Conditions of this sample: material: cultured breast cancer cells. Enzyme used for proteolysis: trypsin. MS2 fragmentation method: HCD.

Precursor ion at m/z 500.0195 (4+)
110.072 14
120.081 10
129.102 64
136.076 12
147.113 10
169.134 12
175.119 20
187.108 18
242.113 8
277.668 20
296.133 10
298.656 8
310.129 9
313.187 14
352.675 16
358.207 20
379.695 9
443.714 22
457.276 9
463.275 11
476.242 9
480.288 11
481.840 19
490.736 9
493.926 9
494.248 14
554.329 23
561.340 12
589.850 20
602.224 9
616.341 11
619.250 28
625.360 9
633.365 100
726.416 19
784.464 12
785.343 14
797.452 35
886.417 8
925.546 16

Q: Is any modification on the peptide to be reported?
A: Yes, the peptide has carbamidomethylation on C5.

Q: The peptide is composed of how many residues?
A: Its length is 20 residues.

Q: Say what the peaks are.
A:
mz,ion
147.113,y1 +K
358.207,y4 +GGP
457.276,y5 +V
554.329,y6 +P
277.668,y6²⁺
625.360,y7 +A
313.187,y7²⁺
726.416,y8 +T
797.452,y9 +A
925.546,y10 +K
463.275,y10²⁺
561.340,y12²⁺ +PV
589.850,y13²⁺ +G
633.365,y14²⁺ +S
619.250,b5
310.129,b5²⁺
129.102,y1-H2O
602.224,b5-NH3
242.113,int. SGP

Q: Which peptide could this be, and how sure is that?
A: SKENC(cam)ISGPVKATAPVGGPK (high)

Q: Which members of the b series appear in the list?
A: b5.

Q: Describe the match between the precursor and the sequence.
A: Theoretical m/z 500.0176; mass error +3.9 ppm.

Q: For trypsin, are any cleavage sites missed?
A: After K2 and K11; 2 in total.